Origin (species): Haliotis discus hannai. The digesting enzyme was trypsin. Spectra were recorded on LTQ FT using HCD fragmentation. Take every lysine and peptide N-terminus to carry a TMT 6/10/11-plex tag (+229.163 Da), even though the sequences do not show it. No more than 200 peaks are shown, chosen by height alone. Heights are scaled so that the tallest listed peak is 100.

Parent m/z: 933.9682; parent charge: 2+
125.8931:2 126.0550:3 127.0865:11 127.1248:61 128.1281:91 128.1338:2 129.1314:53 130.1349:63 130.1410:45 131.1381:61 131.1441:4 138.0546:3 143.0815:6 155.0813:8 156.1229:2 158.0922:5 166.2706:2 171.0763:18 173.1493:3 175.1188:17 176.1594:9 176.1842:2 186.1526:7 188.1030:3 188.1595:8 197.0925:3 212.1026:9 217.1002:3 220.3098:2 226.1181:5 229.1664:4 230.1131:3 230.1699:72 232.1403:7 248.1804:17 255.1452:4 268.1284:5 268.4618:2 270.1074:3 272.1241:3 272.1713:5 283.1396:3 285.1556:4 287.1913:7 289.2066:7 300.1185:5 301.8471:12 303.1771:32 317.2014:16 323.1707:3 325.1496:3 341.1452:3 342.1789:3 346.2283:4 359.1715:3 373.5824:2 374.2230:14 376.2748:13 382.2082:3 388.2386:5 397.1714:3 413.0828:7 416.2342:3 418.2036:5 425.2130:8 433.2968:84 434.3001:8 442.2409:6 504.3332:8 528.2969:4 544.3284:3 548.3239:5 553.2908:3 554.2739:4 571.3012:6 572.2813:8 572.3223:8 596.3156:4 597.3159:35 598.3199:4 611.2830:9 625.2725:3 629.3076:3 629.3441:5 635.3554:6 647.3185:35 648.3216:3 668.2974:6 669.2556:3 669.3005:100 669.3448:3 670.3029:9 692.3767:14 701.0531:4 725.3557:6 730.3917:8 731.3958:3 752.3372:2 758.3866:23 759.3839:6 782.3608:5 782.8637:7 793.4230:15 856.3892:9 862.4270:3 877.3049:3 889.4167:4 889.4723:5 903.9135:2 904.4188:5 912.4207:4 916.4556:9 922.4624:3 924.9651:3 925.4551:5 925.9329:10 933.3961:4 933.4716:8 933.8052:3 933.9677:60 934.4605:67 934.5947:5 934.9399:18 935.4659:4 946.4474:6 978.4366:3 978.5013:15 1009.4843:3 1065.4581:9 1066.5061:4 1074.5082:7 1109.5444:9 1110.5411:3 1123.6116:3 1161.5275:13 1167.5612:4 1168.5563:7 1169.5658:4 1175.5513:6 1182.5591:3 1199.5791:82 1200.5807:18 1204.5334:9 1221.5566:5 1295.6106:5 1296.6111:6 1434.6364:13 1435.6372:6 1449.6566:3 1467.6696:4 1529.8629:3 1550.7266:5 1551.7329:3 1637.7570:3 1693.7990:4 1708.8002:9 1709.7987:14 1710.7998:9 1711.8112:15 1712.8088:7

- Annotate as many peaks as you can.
  376.2748 y(1) +K, 433.2968 y(2) +G, 548.3239 y(3) +D, 635.3554 y(4) +S, 692.3767 y(5) +G, 793.4230 y(6) +T, 978.5013 y(8) +GQ, 1109.5444 y(9) +M, 1295.6106 y(11) +GE, 1550.7266 y(14) +GPT, 317.2014 b(1) +S, 374.2230 b(2) +G, 572.3223 b(4) +PT, 629.3441 b(5) +G, 758.3866 b(6) +E, 946.4474 b(8) +MG, 1074.5082 b(9) +Q, 1175.5513 b(10) +T, 1434.6364 b(13) +GSD, 1221.5566 y(10)-NH3, 611.2830 y(10)-NH3^2, 289.2066 a(1), 346.2283 a(2), 544.3284 a(4), 730.3917 a(6), 924.9651 prec-H2O^2, 925.4551 prec-NH3^2, 933.9677 prec^2, 230.1699 cleaved tag, 127.1248 reporter ion, 128.1281 reporter ion, 128.1338 reporter ion, 129.1314 reporter ion, 130.1349 reporter ion, 130.1410 reporter ion, 131.1381 reporter ion, 131.1441 reporter ion, 434.3001 y(2) 13C, 731.3958 a(6) 13C, 759.3839 b(6) 13C, 1110.5411 y(9) 13C, 1296.6111 y(11) 13C, 1435.6372 b(13) 13C, 1551.7329 y(14) 13C

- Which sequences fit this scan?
  1. SGPTGEMGQTGSDGK (99%)

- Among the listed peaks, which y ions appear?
  y1, y2, y3, y4, y5, y6, y8, y9, y11 and y14.

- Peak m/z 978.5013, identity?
  At m/z 978.5013 the ion is y(8), which denotes the last 8 residues (GQTGSDGK), charge 1+.

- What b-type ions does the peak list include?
  b1, b2, b4, b5, b6, b8, b9, b10 and b13.

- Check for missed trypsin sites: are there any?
  It has none.